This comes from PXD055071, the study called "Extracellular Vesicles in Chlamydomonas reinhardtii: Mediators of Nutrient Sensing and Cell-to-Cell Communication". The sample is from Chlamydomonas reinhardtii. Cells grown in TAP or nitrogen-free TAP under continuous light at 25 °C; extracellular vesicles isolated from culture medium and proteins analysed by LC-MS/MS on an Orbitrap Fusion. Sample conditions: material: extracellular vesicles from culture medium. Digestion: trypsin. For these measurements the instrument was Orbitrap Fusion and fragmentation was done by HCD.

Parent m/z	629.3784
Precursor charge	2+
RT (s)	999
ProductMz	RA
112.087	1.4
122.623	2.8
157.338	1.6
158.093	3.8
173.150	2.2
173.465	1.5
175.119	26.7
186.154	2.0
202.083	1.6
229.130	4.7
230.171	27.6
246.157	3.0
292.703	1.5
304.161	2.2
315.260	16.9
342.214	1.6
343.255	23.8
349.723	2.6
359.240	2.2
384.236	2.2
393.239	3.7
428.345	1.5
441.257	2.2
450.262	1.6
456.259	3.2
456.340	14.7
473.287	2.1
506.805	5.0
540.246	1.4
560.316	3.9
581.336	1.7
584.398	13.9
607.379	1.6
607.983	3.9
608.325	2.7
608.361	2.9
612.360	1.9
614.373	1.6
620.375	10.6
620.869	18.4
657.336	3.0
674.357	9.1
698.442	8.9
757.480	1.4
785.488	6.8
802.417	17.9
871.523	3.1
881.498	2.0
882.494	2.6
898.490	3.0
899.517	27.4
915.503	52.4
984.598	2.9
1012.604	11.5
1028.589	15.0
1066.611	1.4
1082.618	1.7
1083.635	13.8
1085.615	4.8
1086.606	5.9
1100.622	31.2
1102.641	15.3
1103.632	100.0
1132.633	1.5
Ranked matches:
- (tmt)-ILQNSNLAR 99%
Mods: a TMT 6/10/11-plex tag on the N-terminus
Formula: C51[13C]4H97N16[15N]O16
Explained intensity: 58%
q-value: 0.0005
Precursor neutral mass: 1256.742 Da
Assignments:
- 112.087: immonium R-NH3
- 158.093: y(1)-NH3
- 175.119: y(1)
- 202.083: int(NS)
- 229.130: y(2)-NH3
- 230.171: tag ion
- 246.157: y(2)
- 315.260: a(1)
- 342.214: y(3)-NH3
- 343.255: b(1)
- 359.240: y(3)
- 428.345: a(2)
- 456.259: y(4)-NH3
- 456.340: b(2)
- 473.287: y(4)
- 560.316: y(5)
- 584.398: b(3)
- 620.375: parent-H2O++
- 620.869: parent-NH3++
- 657.336: y(6)-NH3
- 674.357: y(6)
- 698.442: b(4)
- 802.417: y(7)
- 871.523: a(6)
- 881.498: b(6)-H2O
- 882.494: b(6)-NH3
- 899.517: b(6)
- 915.503: y(8)
- 1012.604: b(7)
- 1066.611: b(8)-NH3
- 1083.635: b(8)